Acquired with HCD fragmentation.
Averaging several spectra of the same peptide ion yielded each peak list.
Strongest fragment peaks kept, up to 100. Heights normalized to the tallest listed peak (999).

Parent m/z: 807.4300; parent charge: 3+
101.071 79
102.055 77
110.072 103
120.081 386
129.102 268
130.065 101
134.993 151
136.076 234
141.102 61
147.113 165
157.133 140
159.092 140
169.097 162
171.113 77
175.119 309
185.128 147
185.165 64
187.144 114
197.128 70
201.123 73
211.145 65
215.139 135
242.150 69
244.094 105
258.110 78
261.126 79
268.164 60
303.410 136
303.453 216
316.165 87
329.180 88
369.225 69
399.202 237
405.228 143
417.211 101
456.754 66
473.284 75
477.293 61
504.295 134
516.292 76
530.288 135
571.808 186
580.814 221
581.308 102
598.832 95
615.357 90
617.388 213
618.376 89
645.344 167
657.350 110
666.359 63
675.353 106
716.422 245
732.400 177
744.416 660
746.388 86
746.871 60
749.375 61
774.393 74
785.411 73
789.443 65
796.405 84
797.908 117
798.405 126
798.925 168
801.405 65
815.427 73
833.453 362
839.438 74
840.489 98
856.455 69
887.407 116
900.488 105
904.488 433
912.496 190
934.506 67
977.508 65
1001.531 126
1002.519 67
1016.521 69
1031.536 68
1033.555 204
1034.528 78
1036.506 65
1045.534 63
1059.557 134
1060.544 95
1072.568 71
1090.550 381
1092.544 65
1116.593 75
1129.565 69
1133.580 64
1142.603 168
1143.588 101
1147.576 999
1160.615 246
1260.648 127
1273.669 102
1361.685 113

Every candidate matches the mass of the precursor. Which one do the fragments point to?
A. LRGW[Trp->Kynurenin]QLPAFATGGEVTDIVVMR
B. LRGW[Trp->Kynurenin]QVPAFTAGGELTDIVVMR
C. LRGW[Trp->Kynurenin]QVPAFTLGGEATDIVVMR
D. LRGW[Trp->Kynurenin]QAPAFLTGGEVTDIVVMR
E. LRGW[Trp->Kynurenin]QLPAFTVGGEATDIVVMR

LRGW[Trp->Kynurenin]QVPAFTLGGEATDIVVMR, option C. Matching the b and y ions to the spectrum gives 7 for A, 16 for B, 21 for C, 9 for D and 12 for E.

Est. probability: 0.99
Peak identities: 101.071 immonium Q, 102.055 immonium E, 120.081 immonium F, 141.102 internal PA-CO, 159.092 immonium W, 169.097 internal PA, 171.113 internal LG, 175.119 y1, 187.144 internal TL-CO, 197.128 internal VP, 215.139 internal TL, 244.094 internal GGE, 258.110 internal GEA, 268.164 internal VPA, 316.165 internal PAF, 329.180 internal TLGG, 405.228 y3, 417.211 internal PAFT, 456.754 b8++, 504.295 y4, 530.288 b9++, 571.808 b10-H2O++, 580.814 b10++, 581.308 b10++ M+1, 617.388 y5, 645.344 b5, 657.350 b12-NH3++, 716.422 a6, 732.400 y6, 744.416 b6, 746.388 y14-NH3++, 785.411 b15-H2O++, 801.405 parent-H2O+++, 815.427 y7-H2O, 833.453 y7, 904.488 y8, 912.496 b8, 1016.521 y9-NH3, 1033.555 y9, 1059.557 b9, 1060.544 b9 M+1, 1072.568 y10-H2O, 1090.550 y10, 1129.565 y11-H2O, 1142.603 b10-H2O, 1143.588 b10-NH3, 1147.576 y11, 1160.615 b10, 1260.648 y12, 1273.669 b11, 1361.685 y13